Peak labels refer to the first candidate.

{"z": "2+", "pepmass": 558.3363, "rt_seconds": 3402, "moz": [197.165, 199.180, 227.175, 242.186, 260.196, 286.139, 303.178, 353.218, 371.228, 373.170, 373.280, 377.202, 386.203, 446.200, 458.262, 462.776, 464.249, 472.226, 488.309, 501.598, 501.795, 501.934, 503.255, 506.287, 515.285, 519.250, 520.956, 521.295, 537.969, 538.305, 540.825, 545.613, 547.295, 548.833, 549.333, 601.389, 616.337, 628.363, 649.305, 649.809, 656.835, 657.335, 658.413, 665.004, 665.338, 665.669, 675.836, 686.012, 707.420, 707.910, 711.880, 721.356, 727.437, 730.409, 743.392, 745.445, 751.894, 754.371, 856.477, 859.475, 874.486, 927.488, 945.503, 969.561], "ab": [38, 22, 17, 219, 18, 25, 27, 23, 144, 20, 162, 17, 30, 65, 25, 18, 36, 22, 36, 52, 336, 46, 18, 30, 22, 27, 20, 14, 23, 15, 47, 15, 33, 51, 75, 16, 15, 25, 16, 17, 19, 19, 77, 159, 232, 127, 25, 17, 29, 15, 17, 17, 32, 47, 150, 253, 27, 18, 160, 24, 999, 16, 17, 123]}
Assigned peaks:
m/z 199.180: internal-LI-CO
m/z 227.175: internal-LI
m/z 242.186: b2
m/z 260.196: y2
m/z 286.139: internal-GLD
m/z 353.218: b3-H2O
m/z 371.228: b3
m/z 373.170: internal-SGLD
m/z 373.280: y3
m/z 458.262: b4
m/z 488.309: y4
m/z 501.795: y9 2+
m/z 515.285: b5
m/z 549.333: precursor-H2O 2+
m/z 601.389: y5
m/z 628.363: b6
m/z 658.413: y6
m/z 727.437: y7-H2O
m/z 743.392: b7
m/z 745.445: y7
m/z 856.477: b8
m/z 874.486: y8
m/z 969.561: b9
Best hit: IKESGLDLIK, low, 50%; or IKESGIDIIK, low, 50%
These differ only by I and L, which have the same mass.
Precursor neutral mass: 1114.658 Da

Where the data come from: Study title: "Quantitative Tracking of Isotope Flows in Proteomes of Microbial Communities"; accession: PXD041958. Sample conditions: organism: acid mine drainage microbial community; material: biofilm; time: time point 0; setting: laboratory bioreactor, 40 °C, aerobic. For digestion, trypsin was used. Which instrument and fragmentation? LTQ Orbitrap Velos and CID.